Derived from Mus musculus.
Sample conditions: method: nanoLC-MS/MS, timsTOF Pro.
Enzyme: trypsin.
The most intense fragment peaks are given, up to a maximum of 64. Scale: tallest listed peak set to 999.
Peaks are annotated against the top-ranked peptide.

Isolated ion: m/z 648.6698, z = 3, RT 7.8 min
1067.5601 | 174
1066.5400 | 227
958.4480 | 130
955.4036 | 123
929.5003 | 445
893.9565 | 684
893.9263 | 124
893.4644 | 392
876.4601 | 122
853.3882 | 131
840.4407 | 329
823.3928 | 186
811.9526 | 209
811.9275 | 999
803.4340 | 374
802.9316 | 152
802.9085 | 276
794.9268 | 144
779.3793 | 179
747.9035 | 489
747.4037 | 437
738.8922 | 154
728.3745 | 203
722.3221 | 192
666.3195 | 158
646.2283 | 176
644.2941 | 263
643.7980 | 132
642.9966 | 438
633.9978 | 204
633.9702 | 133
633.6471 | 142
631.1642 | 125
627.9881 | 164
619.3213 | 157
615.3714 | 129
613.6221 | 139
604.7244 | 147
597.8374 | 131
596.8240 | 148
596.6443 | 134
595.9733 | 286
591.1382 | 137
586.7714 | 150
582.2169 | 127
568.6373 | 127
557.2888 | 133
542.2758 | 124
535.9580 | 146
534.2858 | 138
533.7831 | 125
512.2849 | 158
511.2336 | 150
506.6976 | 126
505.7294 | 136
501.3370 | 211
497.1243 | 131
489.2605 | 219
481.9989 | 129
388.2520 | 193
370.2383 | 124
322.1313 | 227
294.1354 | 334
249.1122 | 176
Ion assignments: 388.2520 y3 +QLK | 501.3370 y4 +L | 615.3714 y5 +N | 929.5003 y8 +EAN | 533.7831 y9++ +H | 597.8374 y10++ +K | 747.4037 y13++ +EGL | 811.9275 y14++ +E | 893.4644 y15++ +Y | 595.9733 y15+++ | 722.3221 b12++ | 738.8922 y13-NH3++ | 802.9316 y14-H2O++ | 642.9966 parent-NH3+++ | 534.2858 y9++ isotope | 747.9035 y13++ isotope
Suggested sequence: (cam)-TYEEGLKHEANNLQLK
Estimated probability: 65%
Other possibilities: another sequence or form (35%)
Neutral mass: 1942.988 Da